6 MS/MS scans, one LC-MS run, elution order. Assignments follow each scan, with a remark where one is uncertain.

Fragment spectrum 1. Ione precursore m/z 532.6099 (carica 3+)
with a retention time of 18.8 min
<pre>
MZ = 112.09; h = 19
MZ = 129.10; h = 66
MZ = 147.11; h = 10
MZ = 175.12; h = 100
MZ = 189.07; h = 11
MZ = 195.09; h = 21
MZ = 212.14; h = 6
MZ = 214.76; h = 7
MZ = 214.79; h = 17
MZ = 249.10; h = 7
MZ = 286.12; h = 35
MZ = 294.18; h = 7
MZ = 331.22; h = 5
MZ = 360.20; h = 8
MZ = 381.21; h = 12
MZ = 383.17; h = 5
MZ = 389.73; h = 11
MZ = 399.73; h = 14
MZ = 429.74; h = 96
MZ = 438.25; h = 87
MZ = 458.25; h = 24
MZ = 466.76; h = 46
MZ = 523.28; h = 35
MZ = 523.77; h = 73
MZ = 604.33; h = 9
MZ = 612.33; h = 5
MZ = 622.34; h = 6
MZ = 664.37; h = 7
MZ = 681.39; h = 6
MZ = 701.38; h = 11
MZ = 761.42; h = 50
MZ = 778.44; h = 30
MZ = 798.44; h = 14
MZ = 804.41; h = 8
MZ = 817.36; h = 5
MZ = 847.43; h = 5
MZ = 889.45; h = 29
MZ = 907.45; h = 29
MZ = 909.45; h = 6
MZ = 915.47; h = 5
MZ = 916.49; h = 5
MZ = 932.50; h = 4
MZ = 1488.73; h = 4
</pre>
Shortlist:
1) GHSTSEKAPLVNNNK (90%)
PTMs: none
Elemental formula: C66H110N22O24
Calculated mass: 1594.8063 Da
Share of listed intensity explained: 15%
Bond coverage: 5 of 14
Labelled peaks: 129.10 y1-H2O | 147.11 y1 | 195.09 b2 | 383.17 b4 | 399.73 y7++ | 701.38 y6 | 798.44 y7

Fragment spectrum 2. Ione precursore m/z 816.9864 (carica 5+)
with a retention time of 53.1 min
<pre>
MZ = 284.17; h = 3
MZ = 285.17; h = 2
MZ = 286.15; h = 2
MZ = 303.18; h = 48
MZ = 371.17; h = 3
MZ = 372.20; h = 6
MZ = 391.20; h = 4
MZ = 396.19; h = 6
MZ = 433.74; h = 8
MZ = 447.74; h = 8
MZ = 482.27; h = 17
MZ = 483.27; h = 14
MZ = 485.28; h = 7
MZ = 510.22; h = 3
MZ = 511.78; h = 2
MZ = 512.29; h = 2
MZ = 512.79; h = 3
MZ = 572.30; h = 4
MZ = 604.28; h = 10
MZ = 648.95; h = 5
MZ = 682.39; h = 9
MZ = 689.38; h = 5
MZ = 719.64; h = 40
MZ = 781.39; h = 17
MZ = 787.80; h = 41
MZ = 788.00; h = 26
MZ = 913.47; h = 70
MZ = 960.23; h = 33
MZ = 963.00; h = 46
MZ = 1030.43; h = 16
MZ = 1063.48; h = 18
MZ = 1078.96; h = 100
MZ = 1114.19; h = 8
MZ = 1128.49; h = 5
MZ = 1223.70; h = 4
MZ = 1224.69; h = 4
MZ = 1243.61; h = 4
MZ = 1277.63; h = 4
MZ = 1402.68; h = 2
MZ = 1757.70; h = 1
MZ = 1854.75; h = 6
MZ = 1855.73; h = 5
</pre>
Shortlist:
1) SAGRPPGTGLAYDRIQGQVPDSLTDDREEEEHWDQR (90%)
PTMs: none
Elemental formula: C171H262N54O63
Calculated mass: 4079.8958 Da
Share of listed intensity explained: 65%
Bond coverage: 13 of 35
Labelled peaks: 285.17 y2-H2O | 286.15 y2-NH3 | 303.18 y2 | 371.17 y5++ | 372.20 b4 | 391.20 b9++ | 447.74 b10++ | 483.27 b11++ | 510.22 y11+++ | 604.28 y4 | 648.95 y15+++ | 719.64 y17+++ | 781.39 b9 | 913.47 b18++ | 963.00 b19++ | 1030.43 y16++ | 1078.96 y17++ | 1114.19 b31+++ | 1243.61 b13

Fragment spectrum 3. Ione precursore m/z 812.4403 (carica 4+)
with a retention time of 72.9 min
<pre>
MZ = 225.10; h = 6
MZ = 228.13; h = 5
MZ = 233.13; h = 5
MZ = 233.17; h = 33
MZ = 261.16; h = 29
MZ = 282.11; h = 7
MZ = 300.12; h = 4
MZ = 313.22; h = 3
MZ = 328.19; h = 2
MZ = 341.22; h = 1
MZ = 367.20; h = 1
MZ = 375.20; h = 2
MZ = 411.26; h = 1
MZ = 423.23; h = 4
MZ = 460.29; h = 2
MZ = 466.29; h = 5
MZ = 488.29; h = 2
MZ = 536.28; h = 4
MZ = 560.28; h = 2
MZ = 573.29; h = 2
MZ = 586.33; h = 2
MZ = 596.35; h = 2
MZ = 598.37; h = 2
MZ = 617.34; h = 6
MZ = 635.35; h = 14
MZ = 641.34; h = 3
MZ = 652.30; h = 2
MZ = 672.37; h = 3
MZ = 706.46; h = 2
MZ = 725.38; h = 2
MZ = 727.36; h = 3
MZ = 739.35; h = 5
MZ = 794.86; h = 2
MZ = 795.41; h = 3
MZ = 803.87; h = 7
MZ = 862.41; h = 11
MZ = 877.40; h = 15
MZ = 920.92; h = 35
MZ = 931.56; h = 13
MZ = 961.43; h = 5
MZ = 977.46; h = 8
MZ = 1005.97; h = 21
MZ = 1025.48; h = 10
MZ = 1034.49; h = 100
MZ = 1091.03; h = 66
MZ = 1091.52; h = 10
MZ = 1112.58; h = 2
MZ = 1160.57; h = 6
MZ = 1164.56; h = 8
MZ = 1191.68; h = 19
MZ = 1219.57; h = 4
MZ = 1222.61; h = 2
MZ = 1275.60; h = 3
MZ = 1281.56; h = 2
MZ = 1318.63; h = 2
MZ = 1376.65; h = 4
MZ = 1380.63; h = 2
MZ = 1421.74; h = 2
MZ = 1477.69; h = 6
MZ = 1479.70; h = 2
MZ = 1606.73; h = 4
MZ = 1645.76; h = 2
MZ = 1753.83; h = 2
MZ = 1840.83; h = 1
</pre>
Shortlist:
1) HSPTLVPTATKPDAVQPDSLPYPQYLAVIK (60%)
2) something unlisted (40%)
Labelled peaks: 225.10 b2 | 466.29 y8++ | 536.28 b5 | 596.35 y10++ | 617.34 b6-H2O | 635.35 b6 | 706.46 y6 | 931.56 y8 | 1191.68 y10

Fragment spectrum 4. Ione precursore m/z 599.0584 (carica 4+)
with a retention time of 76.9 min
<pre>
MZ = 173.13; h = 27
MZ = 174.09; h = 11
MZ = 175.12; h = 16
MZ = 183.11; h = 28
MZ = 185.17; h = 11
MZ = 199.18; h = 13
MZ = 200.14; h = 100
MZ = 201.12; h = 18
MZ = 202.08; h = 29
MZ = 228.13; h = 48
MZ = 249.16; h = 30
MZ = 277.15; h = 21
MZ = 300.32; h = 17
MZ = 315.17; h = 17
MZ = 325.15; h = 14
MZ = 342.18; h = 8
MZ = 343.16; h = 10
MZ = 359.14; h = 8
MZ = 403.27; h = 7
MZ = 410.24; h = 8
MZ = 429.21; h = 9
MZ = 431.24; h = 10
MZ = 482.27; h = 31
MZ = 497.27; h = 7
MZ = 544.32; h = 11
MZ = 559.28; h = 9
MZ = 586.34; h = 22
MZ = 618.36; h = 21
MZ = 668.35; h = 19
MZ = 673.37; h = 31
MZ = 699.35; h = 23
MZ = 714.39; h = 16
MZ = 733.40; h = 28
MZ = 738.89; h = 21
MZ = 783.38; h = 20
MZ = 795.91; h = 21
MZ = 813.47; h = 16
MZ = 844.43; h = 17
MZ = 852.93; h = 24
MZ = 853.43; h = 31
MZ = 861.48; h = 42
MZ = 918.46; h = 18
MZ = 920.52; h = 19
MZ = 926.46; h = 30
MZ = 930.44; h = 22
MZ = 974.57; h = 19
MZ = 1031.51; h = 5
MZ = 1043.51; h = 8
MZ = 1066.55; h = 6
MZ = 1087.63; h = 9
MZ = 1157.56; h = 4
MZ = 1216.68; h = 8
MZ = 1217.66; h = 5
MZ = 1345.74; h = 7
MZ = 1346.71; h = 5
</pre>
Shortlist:
1) NLNSLFNNMEELIKDGSAKQK (99%)
PTMs: none
Elemental formula: C102H169N29O35S
Calculated mass: 2392.2057 Da
Share of listed intensity explained: 62%
Bond coverage: 15 of 20
Labelled peaks: 173.13 SL-CO internal | 174.09 NS-CO internal | 183.11 SL-H2O internal | 200.14 a2 | 201.12 SL internal | 202.08 NS internal | 228.13 b2 | 315.17 LNS internal | 325.15 b3-NH3 | 342.18 b3 | 403.27 y3 | 429.21 b4 | 431.24 y8++ | 544.32 y10++ | 618.36 y6 | 673.37 y12++ | 733.40 y7 | 738.89 y13++ | 795.91 y14++ | 844.43 y15-NH3++ | 852.93 y15++ | 853.43 y15++ isotope | 861.48 y8 | 926.46 y16++ | 974.57 y9 | 1087.63 y10 | 1216.68 y11 | 1345.74 y12

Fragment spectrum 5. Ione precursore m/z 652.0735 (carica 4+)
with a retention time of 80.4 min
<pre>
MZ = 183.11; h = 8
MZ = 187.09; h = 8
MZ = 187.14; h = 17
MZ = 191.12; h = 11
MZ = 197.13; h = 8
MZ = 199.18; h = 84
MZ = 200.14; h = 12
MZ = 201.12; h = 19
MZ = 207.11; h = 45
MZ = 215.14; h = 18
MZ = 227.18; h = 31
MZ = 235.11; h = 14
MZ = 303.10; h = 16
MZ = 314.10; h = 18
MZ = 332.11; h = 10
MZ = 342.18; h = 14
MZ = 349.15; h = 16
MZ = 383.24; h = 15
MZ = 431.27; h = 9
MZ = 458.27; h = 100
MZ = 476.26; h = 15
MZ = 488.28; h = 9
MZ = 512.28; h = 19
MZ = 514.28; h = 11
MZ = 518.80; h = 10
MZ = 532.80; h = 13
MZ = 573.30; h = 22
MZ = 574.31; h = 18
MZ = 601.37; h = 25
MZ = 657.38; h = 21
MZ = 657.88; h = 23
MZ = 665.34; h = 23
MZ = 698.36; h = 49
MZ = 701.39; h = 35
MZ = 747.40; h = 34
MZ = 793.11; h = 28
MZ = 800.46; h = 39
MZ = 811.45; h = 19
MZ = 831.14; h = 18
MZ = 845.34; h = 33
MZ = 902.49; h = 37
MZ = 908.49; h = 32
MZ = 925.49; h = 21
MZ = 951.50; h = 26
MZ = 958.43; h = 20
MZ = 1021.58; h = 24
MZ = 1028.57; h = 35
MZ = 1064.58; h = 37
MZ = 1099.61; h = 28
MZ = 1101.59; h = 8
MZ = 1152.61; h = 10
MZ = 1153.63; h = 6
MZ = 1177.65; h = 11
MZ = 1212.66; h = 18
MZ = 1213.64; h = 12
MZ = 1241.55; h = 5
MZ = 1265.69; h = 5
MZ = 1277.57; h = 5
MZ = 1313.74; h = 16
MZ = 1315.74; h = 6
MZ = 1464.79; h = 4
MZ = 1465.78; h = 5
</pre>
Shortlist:
1) WTSLQYEEKEVWTNLWEHVK (90%)
PTMs: none
Elemental formula: C122H173N29O35
Calculated mass: 2604.2649 Da
Share of listed intensity explained: 10%
Bond coverage: 5 of 19
Labelled peaks: 383.24 y3 | 512.28 y4 | 698.36 y5 | 811.45 y6 | 925.49 y7 | 1277.57 b10-NH3
Likely also present: ILENLRGGPNIITLADIVKDPVSR [z=4] - 227.18 b2 | 458.27 y4 | 573.30 y5 | 701.39 y6 | 800.46 y7 | 1028.57 y9 | 1064.58 b10 | 1099.61 y10 | 1313.74 y12

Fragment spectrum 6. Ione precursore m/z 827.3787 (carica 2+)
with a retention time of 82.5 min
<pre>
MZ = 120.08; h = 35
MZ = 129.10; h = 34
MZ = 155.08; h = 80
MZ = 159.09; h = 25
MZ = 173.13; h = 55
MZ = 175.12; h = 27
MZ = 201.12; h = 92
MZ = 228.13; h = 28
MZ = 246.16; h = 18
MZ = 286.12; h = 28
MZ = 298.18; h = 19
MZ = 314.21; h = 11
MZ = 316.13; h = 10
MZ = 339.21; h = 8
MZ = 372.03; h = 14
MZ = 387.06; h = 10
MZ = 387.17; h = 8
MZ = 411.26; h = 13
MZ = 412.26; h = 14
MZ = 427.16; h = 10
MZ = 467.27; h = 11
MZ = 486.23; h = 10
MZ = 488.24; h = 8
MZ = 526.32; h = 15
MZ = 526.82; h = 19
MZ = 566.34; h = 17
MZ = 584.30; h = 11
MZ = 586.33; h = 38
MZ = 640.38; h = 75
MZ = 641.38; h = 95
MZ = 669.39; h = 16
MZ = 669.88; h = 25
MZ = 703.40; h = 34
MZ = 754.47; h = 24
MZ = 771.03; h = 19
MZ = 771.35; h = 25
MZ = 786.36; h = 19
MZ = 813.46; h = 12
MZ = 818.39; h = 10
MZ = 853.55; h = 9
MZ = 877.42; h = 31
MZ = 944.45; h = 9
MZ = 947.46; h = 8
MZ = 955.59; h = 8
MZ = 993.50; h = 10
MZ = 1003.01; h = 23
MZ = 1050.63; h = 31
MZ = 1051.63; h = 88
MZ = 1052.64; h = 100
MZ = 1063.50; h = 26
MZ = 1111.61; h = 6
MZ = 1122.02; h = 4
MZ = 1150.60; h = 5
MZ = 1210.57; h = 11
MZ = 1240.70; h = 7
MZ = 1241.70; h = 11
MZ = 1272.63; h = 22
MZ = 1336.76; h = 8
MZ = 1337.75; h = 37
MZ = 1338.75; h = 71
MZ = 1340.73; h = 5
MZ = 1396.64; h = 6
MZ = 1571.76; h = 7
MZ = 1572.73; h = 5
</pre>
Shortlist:
1) QEWFWGSIQMDAR (90%)
PTMs: none
Elemental formula: C75H104N20O21S
Calculated mass: 1652.7406 Da
Share of listed intensity explained: 12%
Bond coverage: 6 of 12
Labelled peaks: 120.08 immonium F | 159.09 immonium W | 175.12 y1 | 246.16 y2 | 427.16 b3-NH3 | 877.42 y8 | 1063.50 y9 | 1210.57 y10 | 1396.64 y11
Likely also present: VQPGIAGAVISAPASTPMSPAMPLDEDPSKLCR [z=4] - 228.13 b2 | 703.40 y6 | 947.46 y8 | 1272.63 y11 | 1571.76 y14

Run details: The sample was obtained from Mus musculus. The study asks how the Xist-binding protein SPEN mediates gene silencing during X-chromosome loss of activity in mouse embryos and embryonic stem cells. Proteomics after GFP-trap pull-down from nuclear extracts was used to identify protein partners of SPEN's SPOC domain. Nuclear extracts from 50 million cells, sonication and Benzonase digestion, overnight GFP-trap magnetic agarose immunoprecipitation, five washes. Sample details: material: nuclear extract; extract: GFP-trap immunoprecipitate. Digested with trypsin. The instrument was Q Exactive HF-X, and the fragmentation method was HCD.